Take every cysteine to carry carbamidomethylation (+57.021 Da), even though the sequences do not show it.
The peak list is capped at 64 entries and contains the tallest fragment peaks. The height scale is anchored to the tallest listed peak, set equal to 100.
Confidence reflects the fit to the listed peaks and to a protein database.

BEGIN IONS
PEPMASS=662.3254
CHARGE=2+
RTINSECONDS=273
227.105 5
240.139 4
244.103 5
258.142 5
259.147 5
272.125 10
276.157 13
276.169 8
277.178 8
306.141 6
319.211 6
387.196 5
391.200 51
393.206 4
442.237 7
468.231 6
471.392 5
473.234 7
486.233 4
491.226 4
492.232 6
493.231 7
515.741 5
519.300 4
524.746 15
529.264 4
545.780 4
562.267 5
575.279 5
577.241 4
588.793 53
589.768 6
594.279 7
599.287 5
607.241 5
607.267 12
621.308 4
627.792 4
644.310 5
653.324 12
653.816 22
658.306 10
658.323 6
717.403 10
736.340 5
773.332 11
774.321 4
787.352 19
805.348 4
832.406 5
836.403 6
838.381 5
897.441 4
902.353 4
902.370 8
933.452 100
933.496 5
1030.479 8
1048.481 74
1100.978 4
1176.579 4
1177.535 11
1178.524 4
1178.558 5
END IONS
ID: unidentified

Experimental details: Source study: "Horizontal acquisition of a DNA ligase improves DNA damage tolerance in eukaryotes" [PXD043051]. The specimen is from Adineta vaga. Sample details: material: whole animal soluble protein extract. The proteins had been digested by trypsin. These spectra were measured on timsTOF Pro.